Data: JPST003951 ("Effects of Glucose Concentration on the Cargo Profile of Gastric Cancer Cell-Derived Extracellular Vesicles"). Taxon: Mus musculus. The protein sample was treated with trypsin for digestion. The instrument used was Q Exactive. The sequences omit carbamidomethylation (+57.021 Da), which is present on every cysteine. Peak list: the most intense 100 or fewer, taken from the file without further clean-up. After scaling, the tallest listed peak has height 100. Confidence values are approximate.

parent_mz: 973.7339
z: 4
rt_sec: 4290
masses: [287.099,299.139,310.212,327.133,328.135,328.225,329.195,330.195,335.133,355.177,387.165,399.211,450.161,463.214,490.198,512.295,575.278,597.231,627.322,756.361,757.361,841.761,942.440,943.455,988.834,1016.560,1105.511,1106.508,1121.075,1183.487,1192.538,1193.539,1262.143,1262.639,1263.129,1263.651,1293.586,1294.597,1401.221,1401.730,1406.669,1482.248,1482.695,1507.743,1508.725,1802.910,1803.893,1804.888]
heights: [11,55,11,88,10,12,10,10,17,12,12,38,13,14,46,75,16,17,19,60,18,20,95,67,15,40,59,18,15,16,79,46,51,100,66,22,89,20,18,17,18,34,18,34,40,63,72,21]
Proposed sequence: AVFDGNYYYYLPWAHTKPVVTLTSYWEDISHR (prob. 0.90)
Modifications: none
Chemical formula: C186H255N43O50
Monoisotopic mass: 3890.8733 Da
Error: +8.5 ppm
Backbone bonds with an ion: 11 of 31
Protein: Myoferlin (Myof, Q69ZN7)
Residues: 609-640
Fragment matches:
int(DGN)	287.099
int(YY-CO)	299.139
int(YY)	327.133
int(YY)+i	328.135
int(GNY)	335.133
int(PWA)	355.177
y3	399.211
int(DGNY)	450.161
y7-NH3^2	463.214
int(YYY)	490.198
y4	512.295
y5	627.322
y6	756.361
y6+i	757.361
y21^3	841.761
y7	942.440
y8	1105.511
y8+i	1106.508
y9	1192.538
y9+i	1193.539
y21^2	1262.143
y21^2+i	1262.639
y10	1293.586
y10+i	1294.597
y11	1406.669
y15	1802.910